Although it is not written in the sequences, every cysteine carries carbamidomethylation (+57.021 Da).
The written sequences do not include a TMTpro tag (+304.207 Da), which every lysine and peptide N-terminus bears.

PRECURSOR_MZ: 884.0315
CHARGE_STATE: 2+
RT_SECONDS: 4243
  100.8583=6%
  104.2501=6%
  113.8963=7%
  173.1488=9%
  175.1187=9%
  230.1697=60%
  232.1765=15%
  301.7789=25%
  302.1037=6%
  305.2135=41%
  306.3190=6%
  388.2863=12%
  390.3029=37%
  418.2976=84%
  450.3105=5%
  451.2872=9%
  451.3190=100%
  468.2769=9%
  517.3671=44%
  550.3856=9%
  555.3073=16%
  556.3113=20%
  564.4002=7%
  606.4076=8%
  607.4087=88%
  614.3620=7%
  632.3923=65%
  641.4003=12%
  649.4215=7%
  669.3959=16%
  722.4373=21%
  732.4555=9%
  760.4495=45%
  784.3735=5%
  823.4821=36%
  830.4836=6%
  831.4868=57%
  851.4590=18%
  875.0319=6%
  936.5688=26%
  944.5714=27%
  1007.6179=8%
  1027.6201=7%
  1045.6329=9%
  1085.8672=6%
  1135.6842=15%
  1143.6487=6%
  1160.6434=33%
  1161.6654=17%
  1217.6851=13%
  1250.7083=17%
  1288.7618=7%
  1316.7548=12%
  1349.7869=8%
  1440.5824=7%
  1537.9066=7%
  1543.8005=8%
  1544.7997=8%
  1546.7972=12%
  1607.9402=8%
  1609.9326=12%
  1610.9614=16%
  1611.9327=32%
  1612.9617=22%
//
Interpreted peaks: tag ion (305.2135), a(1) (390.3029), b(1) (418.2976), y(1) (451.3190), b(2) (517.3671), y(2) (550.3856), y(3) (607.4087), b(3) (632.3923), y(4) (722.4373), a(4) (732.4555), b(4) (760.4495), y(5) (823.4821), b(5) (831.4868), precursor-H2O^2+ (875.0319), y(6) (936.5688), b(6) (944.5714), y(7) (1007.6179), b(7)-H2O (1027.6201), b(7) (1045.6329), b(8) (1160.6434), b(9) (1217.6851)
Candidates, best first:
#1 LVDQALTN[+0.9840]GVK	confident
Modified residues: deamidation on N8; Formula: C66[13C]14H137N15[15N]4O24; Calculated mass: 1766.0435 Da; Error: +2.8 ppm; Bond coverage: 10 of 10; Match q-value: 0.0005; Stretches of unproven order: none

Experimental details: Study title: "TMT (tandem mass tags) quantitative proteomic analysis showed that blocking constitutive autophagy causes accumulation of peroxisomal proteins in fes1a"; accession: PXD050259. Organism of origin: Arabidopsis thaliana. The sample: material: seedlings; medium: MS solid medium. Proteolytic enzyme: trypsin. Tandem mass spectra were obtained on Q Exactive HF by means of HCD fragmentation.